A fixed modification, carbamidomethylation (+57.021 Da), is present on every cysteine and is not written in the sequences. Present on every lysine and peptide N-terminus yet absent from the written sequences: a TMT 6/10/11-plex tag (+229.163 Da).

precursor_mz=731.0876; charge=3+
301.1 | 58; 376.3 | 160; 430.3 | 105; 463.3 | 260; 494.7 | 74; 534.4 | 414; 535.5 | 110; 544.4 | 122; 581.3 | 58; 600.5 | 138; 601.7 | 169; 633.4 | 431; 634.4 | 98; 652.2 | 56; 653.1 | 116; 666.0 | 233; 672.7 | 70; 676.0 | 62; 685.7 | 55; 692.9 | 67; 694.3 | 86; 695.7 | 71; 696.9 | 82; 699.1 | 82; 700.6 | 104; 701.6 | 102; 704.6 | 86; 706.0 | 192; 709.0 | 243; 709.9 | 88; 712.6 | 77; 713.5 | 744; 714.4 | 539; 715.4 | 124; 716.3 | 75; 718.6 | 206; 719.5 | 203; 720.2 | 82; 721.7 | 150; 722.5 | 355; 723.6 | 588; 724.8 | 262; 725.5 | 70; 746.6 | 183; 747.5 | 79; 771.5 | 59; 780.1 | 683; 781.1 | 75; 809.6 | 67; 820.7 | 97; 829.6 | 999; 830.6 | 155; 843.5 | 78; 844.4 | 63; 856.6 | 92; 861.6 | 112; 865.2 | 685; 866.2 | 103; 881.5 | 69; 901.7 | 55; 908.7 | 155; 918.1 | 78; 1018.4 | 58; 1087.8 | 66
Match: RVDGLAFVNEDIVASK
Reliability: very strong
Molecular formula: C92[13C]8H165N23[15N]2O29 | Explained intensity: 52% | Bonds covered: 10 of 15 | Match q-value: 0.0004
Ions assigned: y1 = 376.3, y2 = 463.3, y3 = 534.4, y3 13C = 535.5, b8++ = 544.4, b3 = 600.5, b9++ = 601.7, y4 = 633.4, y4 13C = 634.4, b10++ = 666.0, y10++ = 676.0, b11++ = 723.6, y5 = 746.6, y5 13C = 747.5, b12++ = 780.1, b13-H2O++ = 820.7, b13++ = 829.6, y6-H2O = 843.5, y6 = 861.6, b14++ = 865.2, b15++ = 908.7, b8 = 1087.8

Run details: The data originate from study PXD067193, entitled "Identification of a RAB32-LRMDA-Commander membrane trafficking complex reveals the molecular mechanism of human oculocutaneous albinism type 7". The sample originates from Homo sapiens. The sample: material: GFP-trap pulldown from cultured cells; treatment: GFP-trap pull-down; method: TMT 10plex, high-pH fractionated, SPS-MS3, Proteome Discoverer result file. Proteins were cut into peptides with trypsin. The experiment used CID for fragmentation. Fragment m/z values are accurate only to about 0.5.